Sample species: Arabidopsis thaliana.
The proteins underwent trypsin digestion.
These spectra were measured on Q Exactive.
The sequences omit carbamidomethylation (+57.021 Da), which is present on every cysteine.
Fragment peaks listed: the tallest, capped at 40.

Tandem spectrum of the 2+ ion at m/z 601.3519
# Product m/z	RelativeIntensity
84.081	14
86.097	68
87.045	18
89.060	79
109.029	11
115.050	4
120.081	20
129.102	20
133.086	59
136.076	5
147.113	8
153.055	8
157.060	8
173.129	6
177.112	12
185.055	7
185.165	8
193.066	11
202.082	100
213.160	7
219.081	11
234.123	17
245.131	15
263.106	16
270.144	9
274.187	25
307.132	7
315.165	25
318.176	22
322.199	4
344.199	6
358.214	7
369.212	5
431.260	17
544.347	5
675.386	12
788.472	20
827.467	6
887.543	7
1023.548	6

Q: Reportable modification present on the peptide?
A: No, none.

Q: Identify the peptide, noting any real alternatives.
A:
1. SNIVIMLIGNK (confident)

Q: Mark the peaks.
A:
y1 +K 147.113
y3 +GN 318.176
y4 +I 431.260
y5 +L 544.347
y6 +M 675.386
y7 +I 788.472
y8 +V 887.543
b2 +SN 202.082
b3 +I 315.165
y1-18 129.102
b2-17 185.055
IV-28 internal 185.165
IV internal 213.160
IM internal 245.131
VIM internal 344.199
IML internal 358.214
imm. K-17 84.081
imm. L/I 86.097